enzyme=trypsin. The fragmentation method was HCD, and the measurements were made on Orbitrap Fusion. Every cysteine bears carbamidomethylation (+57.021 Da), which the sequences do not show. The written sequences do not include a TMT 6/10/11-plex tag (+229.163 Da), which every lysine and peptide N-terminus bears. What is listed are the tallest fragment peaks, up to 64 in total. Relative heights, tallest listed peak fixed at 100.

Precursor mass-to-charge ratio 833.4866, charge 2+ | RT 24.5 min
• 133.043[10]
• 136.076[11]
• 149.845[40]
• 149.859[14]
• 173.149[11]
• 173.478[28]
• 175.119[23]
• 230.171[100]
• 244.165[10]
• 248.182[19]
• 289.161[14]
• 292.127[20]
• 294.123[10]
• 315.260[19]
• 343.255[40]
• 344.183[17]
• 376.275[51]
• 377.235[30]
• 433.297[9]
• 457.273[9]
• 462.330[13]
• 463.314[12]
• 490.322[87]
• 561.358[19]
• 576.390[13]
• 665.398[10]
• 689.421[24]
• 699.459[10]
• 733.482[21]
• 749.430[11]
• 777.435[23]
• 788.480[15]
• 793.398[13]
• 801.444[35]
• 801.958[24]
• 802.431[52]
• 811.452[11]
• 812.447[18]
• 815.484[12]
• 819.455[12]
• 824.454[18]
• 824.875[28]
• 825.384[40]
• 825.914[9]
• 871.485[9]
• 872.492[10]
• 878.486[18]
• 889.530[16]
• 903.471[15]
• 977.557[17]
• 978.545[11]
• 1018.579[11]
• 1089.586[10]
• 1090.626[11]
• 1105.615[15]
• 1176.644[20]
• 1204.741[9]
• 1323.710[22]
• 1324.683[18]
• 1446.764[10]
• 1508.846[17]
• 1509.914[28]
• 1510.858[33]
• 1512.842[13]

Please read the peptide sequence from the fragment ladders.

Precursor m/z 833.4866 at 2+ works out to 1664.959 Da neutral mass.

y series, C-terminal end first, starting from the mass of water plus a proton (19.018):
y1 376.275: +357.257 = K(+229.16)
y2 433.297: +57.022 = G
y(n) 561.358: +128.061 = a gap that fits Q, or A + G (order open)
y(n) 689.421: +128.063 = a gap that fits Q, or A + G (order open)
y(n) 788.480: +99.059 = V
y(n) 889.530: +101.050 = T
y(n) 1018.579: +129.049 = E
y(n) 1323.710: +305.131 = an unassigned stretch
The whole peptide (MH+) lies 342.26 above the last y ion, matching L/I with the terminal +229.16

b series, read from the N-terminus, beginning at a proton (1.007):
b1 343.255: +342.248 = L/I with the terminal +229.16
b2 490.322: +147.067 = F
b(n) 777.435: +287.113 = a gap that fits T + W (order open)
b(n) 878.486: +101.051 = T
b(n) 977.557: +99.071 = V
b(n) 1105.615: +128.058 = a gap that fits Q, or A + G (order open)
b(n) 1176.644: +71.029 = A
Subtract the last b ion from the whole peptide (MH+, less water): 471.31 = a gap that fits K(+229.16) + N (order open)

Joining the ladders at b 490.322 and y 1018.579: 158.07 = a gap that fits A + S, or G + T (order open)
Joining the ladders at b 1176.644 and y 433.297: 57.03 = G

Together the steps give LF(158.07 Da)ETV(128.058 Da)AGGK, with each open stretch written as its mass. Each L may be isoleucine.

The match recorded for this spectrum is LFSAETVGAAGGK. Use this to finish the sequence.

SA accounts for the 158.07 gap (calc. 158.069).
GA accounts for the 128.058 gap (calc. 128.059).
Peptide mass: 1664.950 Da (calculated).

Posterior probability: 0.99
Fragment annotation:
* 230.171 = tag ion
* 315.260 = a1
* 343.255 = b1
* 376.275 = y1
* 433.297 = y2
* 462.330 = a2
* 490.322 = b2
* 561.358 = y4
* 689.421 = y6
* 777.435 = b5
* 788.480 = y7
* 872.492 = y8-NH3
* 878.486 = b6
* 889.530 = y8
* 977.557 = b7
* 1018.579 = y9
* 1105.615 = b9
* 1176.644 = b10
* 1323.710 = y12